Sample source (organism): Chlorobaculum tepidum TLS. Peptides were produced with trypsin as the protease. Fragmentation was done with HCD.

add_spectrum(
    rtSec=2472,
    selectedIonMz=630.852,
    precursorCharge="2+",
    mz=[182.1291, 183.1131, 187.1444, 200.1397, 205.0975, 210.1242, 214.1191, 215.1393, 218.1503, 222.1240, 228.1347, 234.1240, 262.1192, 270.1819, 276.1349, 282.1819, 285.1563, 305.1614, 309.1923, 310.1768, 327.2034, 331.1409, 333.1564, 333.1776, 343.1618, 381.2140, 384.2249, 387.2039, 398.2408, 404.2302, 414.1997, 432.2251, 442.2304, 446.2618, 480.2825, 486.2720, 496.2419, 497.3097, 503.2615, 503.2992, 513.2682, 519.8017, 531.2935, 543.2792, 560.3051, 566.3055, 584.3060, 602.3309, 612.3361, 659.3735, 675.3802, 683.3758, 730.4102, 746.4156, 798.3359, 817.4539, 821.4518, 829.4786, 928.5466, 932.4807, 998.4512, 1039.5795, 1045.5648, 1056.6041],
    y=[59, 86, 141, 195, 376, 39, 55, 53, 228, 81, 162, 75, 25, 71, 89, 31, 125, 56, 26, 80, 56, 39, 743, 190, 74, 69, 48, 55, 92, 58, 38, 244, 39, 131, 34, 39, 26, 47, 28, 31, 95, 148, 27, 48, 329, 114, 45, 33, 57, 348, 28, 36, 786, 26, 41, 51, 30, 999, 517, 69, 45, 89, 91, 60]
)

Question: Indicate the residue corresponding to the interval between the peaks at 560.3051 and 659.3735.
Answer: The two peaks differ by 99.0684; this matches valine (V), residue mass 99.0684.

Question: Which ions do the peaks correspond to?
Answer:
- 218.15: y2
- 333.18: y3
- 446.26: y4
- 560.31: y5
- 659.37: y6
- 730.41: y7
- 829.48: y8
- 928.55: y9
- 1056.60: y10
- 205.10: b2
- 333.16: b3
- 432.23: b4
- 531.29: b5
- 602.33: b6
- 200.14: y2-H2O
- 543.28: y5-NH3
- 1039.58: y10-NH3
- 519.80: y10-H2O^2
- 305.16: a3
- 404.23: a4
- 503.30: a5
- 214.12: int VN
- 228.13: int QV
- 270.18: int VVA
- 276.13: int FQ
- 285.16: int AVN
- 327.20: int QVV
- 343.16: int NLD
- 384.22: int VAVN
- 398.24: int QVVA
- 414.20: int NLDA
- 442.23: int VNLD

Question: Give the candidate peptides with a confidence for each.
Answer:
  GFQVVAVNLDAK, 99%
Further peaks fit a co-eluting peptide: TILDAANSVISR [z=2] - b2 215.14, y6 675.38, y7 746.42, y8 817.45, y9 932.48, y10 1045.56